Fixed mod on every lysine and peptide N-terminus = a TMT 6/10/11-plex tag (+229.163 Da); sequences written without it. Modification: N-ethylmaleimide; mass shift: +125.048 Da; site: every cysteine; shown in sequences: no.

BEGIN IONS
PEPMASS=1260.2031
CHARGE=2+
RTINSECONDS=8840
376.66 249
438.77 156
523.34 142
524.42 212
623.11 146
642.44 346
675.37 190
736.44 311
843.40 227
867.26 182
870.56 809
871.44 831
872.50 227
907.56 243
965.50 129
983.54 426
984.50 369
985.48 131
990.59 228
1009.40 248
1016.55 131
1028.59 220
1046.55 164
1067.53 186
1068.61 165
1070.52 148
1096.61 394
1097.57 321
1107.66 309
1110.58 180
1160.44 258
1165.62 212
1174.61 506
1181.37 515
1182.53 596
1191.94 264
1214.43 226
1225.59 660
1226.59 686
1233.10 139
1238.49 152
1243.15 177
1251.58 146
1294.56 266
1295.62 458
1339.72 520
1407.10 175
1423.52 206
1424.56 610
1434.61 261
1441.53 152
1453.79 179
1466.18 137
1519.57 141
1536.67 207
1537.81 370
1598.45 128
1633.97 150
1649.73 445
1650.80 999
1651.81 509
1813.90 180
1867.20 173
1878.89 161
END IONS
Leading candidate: ALCLDLLELNTTNEVFK
P(correct): 99%
PTMs: only the fixed ones
Theoretical neutral mass: 2518.3759 Da
Intensity explained: 28%
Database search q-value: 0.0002
Neutral mass: 2518.392 Da
Residues whose order the peaks leave open: A1-C3, L4-D5, T11-V15, F16-K17
What each peak is:
523.34 → y2+
642.44 → b3+
870.56 → b5+
965.50 → b6-H2O+
983.54 → b6+
1067.53 → y7+
1096.61 → b7+
1097.57 → b7+ iso1
1181.37 → y8+
1225.59 → b8+
1294.56 → y9+
1423.52 → y10+
1434.61 → b10-H2O+
1536.67 → y11+
1649.73 → y12+

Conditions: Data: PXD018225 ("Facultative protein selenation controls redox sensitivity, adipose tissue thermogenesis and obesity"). Material from Mus musculus was analysed. Digestion protease: trypsin. MS/MS on LTQ Orbitrap Velos, fragmentation by CID. Expect fragment mass errors of up to 0.5 m/z.